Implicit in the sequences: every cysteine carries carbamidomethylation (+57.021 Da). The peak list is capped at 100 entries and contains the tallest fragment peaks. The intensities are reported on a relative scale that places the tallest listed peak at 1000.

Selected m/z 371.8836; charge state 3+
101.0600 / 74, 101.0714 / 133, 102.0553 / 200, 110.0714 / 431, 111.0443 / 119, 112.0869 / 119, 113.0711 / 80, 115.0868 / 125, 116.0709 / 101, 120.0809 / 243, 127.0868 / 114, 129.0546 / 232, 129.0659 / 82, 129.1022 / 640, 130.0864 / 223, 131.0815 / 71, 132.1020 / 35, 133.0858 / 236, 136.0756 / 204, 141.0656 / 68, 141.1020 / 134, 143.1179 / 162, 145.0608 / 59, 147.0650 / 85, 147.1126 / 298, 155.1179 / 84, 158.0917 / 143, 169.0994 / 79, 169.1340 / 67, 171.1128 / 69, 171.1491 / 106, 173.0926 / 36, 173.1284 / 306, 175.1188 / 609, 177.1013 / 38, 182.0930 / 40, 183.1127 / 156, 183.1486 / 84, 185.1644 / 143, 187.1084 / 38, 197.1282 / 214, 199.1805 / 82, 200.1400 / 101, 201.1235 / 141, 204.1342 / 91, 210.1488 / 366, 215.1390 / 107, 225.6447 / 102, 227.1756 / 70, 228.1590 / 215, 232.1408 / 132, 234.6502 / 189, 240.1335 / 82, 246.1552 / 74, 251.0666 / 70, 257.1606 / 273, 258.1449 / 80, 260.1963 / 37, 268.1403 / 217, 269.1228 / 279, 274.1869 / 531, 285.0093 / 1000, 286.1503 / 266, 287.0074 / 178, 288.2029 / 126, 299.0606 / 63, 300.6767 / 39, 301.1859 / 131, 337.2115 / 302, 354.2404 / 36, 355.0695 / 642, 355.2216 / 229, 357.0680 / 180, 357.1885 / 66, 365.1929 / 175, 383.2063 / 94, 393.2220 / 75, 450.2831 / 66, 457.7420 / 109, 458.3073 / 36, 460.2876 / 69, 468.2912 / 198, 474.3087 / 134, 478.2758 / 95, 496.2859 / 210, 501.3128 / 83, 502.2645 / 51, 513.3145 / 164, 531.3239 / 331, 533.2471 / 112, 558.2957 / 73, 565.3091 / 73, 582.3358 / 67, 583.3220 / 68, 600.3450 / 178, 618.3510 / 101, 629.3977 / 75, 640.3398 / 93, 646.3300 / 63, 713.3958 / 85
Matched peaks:
175.12	y1
274.19	y2
531.32	y5
618.35	y6
286.15	b2
383.21	b3
496.29	b4
583.32	b5
640.34	b6
158.09	y1-17
257.16	y2-17
513.31	y5-18
600.35	y6-18
300.68	y6-18(2+)
268.14	b2-18
269.12	b2-17
365.19	b3-18
478.28	b4-18
240.13	b4-17(2+)
565.31	b5-18
102.06	a1
468.29	a4
258.14	internal LSG
112.09	immonium R-17
Sequence: ERPLSGTVVR
P(correct): 0.99
Also possible: none
Calculated mass: 1112.6302 Da
Mass error: -1.1 ppm
Intensity explained: 29%
Cleavages seen: 7 of 9
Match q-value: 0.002
Source protein: 20 kDa chaperonin, chloroplastic (D9Q98_004630, A0A9D4YXP5)
Location: 176-185
Taxon: Chlorella vulgaris
Precursor neutral mass: 1112.629 Da
Order not fixed by the main ion series: E1-R2, T7-V8

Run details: The sample analysed here came from Chlorella vulgaris. Experimental condition: material: whole cells; treatment: spark discharge; extract: pellet; time: directly processed. The protein sample was treated with trypsin for digestion. MS instrument: Q Exactive | fragmentation: HCD.